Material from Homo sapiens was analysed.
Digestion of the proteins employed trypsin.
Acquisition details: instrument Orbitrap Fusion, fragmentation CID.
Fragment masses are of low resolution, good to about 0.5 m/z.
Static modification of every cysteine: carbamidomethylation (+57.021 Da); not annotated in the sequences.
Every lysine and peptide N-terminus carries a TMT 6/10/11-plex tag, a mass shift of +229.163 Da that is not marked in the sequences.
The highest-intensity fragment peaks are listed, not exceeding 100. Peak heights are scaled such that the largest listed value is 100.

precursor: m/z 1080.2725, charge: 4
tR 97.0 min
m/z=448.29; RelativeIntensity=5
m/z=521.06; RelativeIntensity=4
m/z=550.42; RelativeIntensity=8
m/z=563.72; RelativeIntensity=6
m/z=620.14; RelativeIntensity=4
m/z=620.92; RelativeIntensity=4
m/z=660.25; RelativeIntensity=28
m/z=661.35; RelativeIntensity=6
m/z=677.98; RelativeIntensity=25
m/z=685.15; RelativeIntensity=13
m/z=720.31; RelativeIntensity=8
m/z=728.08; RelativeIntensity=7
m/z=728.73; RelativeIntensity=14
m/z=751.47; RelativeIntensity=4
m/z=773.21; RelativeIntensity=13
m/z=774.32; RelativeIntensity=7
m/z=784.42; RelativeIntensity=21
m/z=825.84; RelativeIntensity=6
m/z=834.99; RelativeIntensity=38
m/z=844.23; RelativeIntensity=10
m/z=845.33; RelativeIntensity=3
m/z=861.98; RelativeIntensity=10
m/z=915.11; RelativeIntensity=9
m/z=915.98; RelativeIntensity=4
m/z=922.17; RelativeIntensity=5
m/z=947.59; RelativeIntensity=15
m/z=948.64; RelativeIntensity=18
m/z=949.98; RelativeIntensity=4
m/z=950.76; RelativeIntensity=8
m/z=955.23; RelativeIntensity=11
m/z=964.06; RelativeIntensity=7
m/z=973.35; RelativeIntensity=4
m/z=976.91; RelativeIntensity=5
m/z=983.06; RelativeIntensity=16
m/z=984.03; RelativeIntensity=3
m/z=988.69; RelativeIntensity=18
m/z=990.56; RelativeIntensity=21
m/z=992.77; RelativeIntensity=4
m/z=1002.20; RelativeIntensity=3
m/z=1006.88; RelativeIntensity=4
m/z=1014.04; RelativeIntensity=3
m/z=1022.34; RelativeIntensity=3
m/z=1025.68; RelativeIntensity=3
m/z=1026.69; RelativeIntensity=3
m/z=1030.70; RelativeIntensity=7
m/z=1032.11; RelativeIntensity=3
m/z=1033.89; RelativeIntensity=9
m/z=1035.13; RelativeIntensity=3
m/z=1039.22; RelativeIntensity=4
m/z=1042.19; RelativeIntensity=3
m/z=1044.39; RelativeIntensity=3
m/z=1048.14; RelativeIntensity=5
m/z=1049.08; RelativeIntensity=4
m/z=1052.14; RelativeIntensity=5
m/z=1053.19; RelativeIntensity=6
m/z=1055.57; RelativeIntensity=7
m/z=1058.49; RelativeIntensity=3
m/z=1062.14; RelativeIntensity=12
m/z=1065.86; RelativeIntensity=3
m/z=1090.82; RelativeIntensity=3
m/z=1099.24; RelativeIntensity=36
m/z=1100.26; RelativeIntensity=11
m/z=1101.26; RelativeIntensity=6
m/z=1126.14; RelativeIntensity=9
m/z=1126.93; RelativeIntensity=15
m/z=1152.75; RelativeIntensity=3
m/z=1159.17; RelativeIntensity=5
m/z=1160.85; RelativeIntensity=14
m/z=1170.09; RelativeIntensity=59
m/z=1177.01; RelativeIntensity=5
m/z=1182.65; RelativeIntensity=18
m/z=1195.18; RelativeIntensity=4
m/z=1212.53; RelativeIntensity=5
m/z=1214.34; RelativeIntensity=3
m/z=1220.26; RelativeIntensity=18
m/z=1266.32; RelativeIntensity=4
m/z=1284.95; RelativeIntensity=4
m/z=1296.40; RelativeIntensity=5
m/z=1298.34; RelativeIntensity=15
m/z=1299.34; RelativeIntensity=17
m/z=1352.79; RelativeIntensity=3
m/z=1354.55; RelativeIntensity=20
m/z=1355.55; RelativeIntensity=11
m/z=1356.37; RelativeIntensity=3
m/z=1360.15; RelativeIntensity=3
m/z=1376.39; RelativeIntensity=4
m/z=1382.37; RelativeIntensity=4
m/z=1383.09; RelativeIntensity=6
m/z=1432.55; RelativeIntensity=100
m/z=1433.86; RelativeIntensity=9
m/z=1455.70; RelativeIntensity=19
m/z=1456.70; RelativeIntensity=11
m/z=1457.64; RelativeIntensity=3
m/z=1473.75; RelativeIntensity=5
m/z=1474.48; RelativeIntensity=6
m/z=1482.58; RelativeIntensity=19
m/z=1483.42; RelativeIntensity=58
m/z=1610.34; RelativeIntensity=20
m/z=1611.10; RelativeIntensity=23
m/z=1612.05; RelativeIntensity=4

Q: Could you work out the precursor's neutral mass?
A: It is 4317.061 Da, since (m/z − 1.00728) × 4 gives that value.

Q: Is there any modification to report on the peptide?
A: None to report.

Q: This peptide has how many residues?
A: 40 residues in total.

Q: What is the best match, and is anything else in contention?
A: SSPCHSQLLEAQTPEASQASPCPAVTPSAPSAALPDEGSR
Reliability: 0.99

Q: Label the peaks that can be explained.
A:
b25²⁺: 1432.55
b20²⁺: 1170.09
b13²⁺: 834.99
y11: 1099.24
y6: 660.25
y14²⁺: 677.98
b12²⁺: 784.42
y20²⁺: 990.56
y14: 1354.55
b29²⁺: 1610.34
y15: 1455.70
b26²⁺: 1482.58
b22²⁺: 1298.34
b10²⁺: 685.15
y7: 773.21
y15 isotope: 1456.70
y11 isotope: 1100.26
y14 isotope: 1355.55
y8: 844.23
y18²⁺: 861.98
y21²⁺: 1033.89
b11²⁺: 720.31
y11²⁺: 550.42
y7 isotope: 774.32
y4: 448.29
y24²⁺: 1177.01
y25²⁺: 1212.53
y8 isotope: 845.33

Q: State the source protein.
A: 182 kDa tankyrase-1-binding protein (TNKS1BP1, Q9C0C2), residues 310 to 349.

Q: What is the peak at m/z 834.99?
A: Ion b13²⁺ is the peak at m/z 834.99: the first 13 residues (SSPCHSQLLEAQT), charge 2+.

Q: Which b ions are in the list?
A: b10, b11, b12, b13, b20, b22, b25, b26 and b29.